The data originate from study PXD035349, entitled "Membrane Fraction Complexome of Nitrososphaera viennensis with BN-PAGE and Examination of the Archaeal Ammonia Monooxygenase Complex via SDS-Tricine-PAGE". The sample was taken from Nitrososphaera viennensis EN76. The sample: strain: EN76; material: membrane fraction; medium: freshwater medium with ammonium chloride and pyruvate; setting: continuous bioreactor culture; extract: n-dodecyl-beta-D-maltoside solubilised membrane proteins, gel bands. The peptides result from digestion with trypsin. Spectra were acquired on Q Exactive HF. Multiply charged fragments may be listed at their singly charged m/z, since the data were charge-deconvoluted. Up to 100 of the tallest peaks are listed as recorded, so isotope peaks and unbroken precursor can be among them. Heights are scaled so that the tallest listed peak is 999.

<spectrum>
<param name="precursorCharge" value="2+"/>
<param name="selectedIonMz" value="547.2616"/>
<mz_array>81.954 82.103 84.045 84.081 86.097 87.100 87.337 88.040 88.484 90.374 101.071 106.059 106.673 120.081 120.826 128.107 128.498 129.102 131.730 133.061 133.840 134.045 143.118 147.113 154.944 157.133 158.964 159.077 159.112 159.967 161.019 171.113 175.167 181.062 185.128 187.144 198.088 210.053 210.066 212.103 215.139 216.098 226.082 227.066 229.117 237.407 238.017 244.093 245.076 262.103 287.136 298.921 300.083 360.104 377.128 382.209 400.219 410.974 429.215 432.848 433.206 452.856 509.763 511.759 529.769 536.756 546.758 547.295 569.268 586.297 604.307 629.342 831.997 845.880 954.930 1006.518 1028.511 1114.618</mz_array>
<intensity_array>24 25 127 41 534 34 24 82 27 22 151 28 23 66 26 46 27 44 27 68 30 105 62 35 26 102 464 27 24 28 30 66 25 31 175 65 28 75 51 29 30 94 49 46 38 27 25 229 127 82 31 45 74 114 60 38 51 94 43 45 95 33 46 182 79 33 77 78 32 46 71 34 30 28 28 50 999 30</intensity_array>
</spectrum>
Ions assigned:
134.045: y1
262.103: y2
377.128: y3
185.128: b2
400.219: b4
604.307: b6
244.093: y2-H2O
245.076: y2-NH3
360.104: y3-NH3
382.209: b4-H2O
586.297: b6-H2O
157.133: a2
287.136: internal-ASQ
433.206: internal-FGLD
84.045: imm. Q-NH3
86.097: imm. L/I
88.040: imm. D
101.071: imm. Q
120.081: imm. F
87.100: imm. L/I+i
Putative peptide: IASQFGLDQD
Estimated probability: 0.99
Mods: none
Calculated mass: 1092.5088 Da
Error: -0.1 ppm
Cleavages seen: 6 of 9
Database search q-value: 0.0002
Source protein: Uncharacterized protein (NVIE_021950, A0A060HSM8)
Location: 123-132
Organism: Nitrososphaera viennensis
Order not shown by the fragments: I1-A2, S3-Q4, F5-G6